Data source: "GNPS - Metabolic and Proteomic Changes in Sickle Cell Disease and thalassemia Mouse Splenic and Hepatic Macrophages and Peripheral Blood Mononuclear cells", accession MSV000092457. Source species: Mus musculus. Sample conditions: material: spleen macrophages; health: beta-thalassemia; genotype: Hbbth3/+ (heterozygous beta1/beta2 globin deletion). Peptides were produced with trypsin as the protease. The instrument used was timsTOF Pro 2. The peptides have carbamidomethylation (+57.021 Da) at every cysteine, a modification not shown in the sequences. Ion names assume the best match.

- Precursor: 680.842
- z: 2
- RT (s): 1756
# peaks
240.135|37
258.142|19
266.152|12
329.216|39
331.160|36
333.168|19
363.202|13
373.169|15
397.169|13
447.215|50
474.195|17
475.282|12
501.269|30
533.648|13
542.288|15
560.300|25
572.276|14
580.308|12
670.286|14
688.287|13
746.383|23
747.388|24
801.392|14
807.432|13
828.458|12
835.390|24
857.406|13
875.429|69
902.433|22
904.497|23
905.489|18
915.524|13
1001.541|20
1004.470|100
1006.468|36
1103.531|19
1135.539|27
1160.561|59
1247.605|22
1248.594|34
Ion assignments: 447.215 (y4) | 560.300 (y5 +I) | 746.383 (y6 +W) | 875.429 (y7 +E) | 1004.470 (y8 +E) | 1103.531 (y9 +V) | 1160.561 (y10 +G) | 1247.605 (y11 +S) | 258.142 (b3 +LSG) | 801.392 (b7) | 542.288 (y5-H2O) | 857.406 (y7-H2O) | 572.276 (y10-NH3++) | 240.135 (b3-H2O)
Call: LSGVEEWINGEK
Assignment confidence: 0.99
Molecular formula: C60H93N15O21; Monoisotopic mass: 1359.6670 Da; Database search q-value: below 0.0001; Precursor neutral mass: 1359.669 Da